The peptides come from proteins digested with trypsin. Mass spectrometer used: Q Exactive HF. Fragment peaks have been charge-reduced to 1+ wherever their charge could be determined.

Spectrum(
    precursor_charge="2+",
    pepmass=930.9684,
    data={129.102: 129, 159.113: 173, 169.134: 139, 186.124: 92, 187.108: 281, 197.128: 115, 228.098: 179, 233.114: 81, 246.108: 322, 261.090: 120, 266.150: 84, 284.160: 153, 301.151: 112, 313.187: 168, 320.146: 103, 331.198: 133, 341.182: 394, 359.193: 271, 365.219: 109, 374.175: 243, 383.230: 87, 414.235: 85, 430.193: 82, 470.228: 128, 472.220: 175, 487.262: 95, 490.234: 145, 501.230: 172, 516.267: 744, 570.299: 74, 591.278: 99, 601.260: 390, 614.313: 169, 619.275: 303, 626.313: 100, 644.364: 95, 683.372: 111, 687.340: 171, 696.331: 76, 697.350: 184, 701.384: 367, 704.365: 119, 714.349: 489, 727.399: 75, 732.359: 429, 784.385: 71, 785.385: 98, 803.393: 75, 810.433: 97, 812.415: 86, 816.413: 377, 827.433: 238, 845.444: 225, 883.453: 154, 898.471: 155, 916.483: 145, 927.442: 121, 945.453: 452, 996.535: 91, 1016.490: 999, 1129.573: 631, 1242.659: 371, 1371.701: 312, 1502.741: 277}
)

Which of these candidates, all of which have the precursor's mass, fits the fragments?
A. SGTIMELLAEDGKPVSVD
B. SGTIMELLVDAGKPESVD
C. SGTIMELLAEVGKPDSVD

SGTIMELLAEDGKPVSVD, labeled A.

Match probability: 99%
Ion assignments:
1016.490	y(10)
516.267	y(5)
1129.573	y(11)
714.349	b(7)-H2O
945.453	y(9)
732.359	b(7)
341.182	b(4)-H2O
601.260	b(6)-H2O
816.413	y(8)
1242.659	y(12)
701.384	y(7)
246.108	b(3)
1371.701	y(13)
619.275	b(6)
187.108	internal VS
1502.741	y(14)
359.193	b(4)
374.175	internal IME
827.433	b(8)-H2O
845.444	b(8)
228.098	b(3)-H2O
472.220	b(5)-H2O
159.113	internal VS-CO
898.471	b(9)-H2O
284.160	internal PVS
916.483	b(9)
490.234	b(5)
169.134	internal PV-CO
331.198	a(4)
927.442	y(9)-H2O
261.090	internal ME
704.365	a(7)
197.128	internal PV
301.151	internal DGK
683.372	y(7)-H2O
320.146	y(3)
591.278	a(6)
487.262	internal IMEL
644.364	y(6)
186.124	internal GK
383.230	internal PVSV
266.150	internal PVS-H2O
430.193	internal EDGK
233.114	y(2)